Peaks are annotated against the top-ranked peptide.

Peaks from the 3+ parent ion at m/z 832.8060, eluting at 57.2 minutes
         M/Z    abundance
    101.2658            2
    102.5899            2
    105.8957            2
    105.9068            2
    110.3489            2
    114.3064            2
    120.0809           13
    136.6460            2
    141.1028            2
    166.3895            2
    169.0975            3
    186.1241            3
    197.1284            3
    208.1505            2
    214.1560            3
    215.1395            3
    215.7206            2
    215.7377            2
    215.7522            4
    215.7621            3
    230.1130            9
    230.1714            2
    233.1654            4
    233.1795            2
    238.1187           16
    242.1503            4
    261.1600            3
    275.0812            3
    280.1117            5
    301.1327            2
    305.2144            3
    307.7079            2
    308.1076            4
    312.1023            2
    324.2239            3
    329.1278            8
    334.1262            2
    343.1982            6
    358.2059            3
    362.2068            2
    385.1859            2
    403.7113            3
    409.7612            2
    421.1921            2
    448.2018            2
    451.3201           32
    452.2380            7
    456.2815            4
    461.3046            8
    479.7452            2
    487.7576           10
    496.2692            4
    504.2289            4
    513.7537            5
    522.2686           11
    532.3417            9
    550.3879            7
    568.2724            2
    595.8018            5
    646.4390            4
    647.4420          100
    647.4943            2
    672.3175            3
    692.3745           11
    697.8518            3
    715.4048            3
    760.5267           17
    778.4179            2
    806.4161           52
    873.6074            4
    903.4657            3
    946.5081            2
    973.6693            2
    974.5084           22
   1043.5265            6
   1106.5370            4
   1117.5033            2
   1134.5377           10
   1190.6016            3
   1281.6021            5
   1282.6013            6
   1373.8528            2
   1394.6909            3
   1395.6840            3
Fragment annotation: y1 +K(+304.21) (451.3201), y2 +V (550.3879), y3 +P (647.4420), y3²⁺ (324.2239), y4 +L (760.5267), y5 +L (873.6074), b2 +(+304.21)-GV (461.3046), b3 +A (532.3417), b4 +C(+57.02) (692.3745), b5 +N (806.4161), b6 +P (903.4657), b7 +A (974.5084), b8 +C(+57.02) (1134.5377), b9 +F (1281.6021), b10 +I (1394.6909), b8-NH3 (1117.5033), a5 (778.4179), a7 (946.5081), a8 (1106.5370), internal-PA-CO (141.1028), internal-PA (169.0975), internal-PV (197.1284), internal-QL-CO (214.1560), internal-IT (215.1395), internal-TQ (230.1130), internal-FI-CO (233.1654), internal-QL (242.1503), internal-FI (261.1600), internal-C(+57.02)N (275.0812), internal-C(+57.02)F-CO (280.1117), internal-C(+57.02)F (308.1076), internal-PAC(+57.02) (329.1278), internal-ITQ (343.1982), internal-FIT (362.2068), internal-C(+57.02)FI (421.1921), internal-ITQL (456.2815), imm F (120.0809), tag ion (305.2144), b9 isotope (1282.6013), b10 isotope (1395.6840)
Putative IDs:
1) (+304.21)-GVAC(+57.02)NPAC(+57.02)FITQLLPVK(+304.21) [0.99]
Molecular formula: C100[13C]14H188N24[15N]4O29S2 | Calculated monoisotopic mass: 2495.3890 Da | Precursor error: +2.9 ppm | Bond coverage: 14 of 16 | From protein: Alpha-galactosidase A (GLA, P06280) | Protein positions: 375-391

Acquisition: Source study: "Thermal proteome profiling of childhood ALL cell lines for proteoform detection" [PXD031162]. The sample was obtained from Homo sapiens. Sample conditions: material: cells; health: childhood B cell precursor acute lymphoblastic leukemia; extract: soluble protein after heat treatment; fraction: 56. Enzyme used for proteolysis: trypsin. MS2 spectra: HCD, acquired on Q Exactive HF.